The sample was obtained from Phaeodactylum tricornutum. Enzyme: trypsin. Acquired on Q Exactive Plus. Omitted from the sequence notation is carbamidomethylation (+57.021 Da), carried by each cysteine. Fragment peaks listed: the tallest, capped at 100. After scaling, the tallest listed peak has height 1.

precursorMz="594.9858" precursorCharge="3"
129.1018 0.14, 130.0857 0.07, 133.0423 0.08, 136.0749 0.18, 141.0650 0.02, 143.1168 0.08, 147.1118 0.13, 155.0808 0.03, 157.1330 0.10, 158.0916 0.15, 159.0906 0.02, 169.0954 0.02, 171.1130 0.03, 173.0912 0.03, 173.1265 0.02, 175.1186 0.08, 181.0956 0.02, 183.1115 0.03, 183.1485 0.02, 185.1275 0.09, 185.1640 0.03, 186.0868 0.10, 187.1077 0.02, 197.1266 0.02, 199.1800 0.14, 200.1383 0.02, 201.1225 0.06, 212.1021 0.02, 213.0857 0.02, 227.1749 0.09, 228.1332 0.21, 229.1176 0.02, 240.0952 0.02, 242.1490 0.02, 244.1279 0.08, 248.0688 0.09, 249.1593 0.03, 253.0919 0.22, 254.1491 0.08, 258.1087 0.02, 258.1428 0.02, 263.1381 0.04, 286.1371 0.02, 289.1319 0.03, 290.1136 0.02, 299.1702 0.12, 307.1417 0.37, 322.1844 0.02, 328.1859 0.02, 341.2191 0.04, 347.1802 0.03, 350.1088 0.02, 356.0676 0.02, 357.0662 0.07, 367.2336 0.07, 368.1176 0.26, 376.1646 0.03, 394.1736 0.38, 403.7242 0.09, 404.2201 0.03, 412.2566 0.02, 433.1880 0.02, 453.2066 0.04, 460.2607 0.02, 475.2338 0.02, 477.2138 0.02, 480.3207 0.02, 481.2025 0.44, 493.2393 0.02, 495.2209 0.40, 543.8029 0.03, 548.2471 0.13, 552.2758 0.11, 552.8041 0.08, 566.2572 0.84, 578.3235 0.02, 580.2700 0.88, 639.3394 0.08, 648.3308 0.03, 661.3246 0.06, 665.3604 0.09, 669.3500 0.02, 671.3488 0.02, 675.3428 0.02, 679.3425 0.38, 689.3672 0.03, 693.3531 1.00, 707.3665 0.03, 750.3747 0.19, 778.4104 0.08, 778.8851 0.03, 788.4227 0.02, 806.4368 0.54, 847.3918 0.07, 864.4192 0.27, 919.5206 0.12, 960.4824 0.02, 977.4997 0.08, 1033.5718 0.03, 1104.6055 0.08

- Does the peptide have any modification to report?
  None to report.

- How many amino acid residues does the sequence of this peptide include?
  Residue count: 16.

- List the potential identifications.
  * DHDLVILLNAIATSCK: 0.99

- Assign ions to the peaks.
  693.3531 = b6 | 580.2700 = b5 | 566.2572 = y5 | 806.4368 = b7 | 481.2025 = b4 | 495.2209 = y4 | 394.1736 = y3 | 679.3425 = y6 | 307.1417 = y2 | 864.4192 = y8 | 368.1176 = b3 | 253.0919 = b2 | 228.1332 = int LN | 750.3747 = y7 | 158.0916 = int NA-CO | 129.1018 = y1-H2O | 199.1800 = int IL-CO | 147.1118 = y1 | 548.2471 = y5-H2O | 299.1702 = int LNA | 919.5206 = b8 | 552.2758 = a5 | 186.0868 = int NA | 157.1330 = int AI-CO | 248.0688 = int SC | 403.7242 = b7 2+ | 227.1749 = int IL | 185.1275 = int AI | 665.3604 = a6 | 133.0423 = immonium C(cam) | 977.4997 = y9 | 1104.6055 = b10 | 552.8041 = b10 2+ | 130.0857 = y1-NH3 | 847.3918 = y8-NH3 | 661.3246 = y6-H2O | 201.1225 = int DL-CO | 341.2191 = int LLN | 453.2066 = a4 | 289.1319 = y2-H2O | 1033.5718 = b9 | 173.0912 = int AT | 155.0808 = int AT-H2O | 347.1802 = b6 2+ | 376.1646 = y3-H2O | 543.8029 = b10-H2O 2+ | 788.4227 = b7-H2O | 200.1383 = int LN-CO | 960.4824 = y9-NH3 | 229.1176 = int DL | 675.3428 = b6-H2O | 412.2566 = int LLNA | 460.2607 = b8 2+ | 477.2138 = y4-H2O | 328.1859 = int DLV | 350.1088 = b3-H2O | 290.1136 = y2-NH3

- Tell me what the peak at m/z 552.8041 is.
  m/z 552.8041 is b10 2+: the first 10 residues (DHDLVILLNA), charge 2+.

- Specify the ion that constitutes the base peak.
  At m/z 693.3531 the ion is b6, which denotes the first 6 residues (DHDLVI), charge 1+.

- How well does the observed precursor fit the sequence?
  Compared with the calculated m/z (594.9855), the error amounts to +0.6 ppm.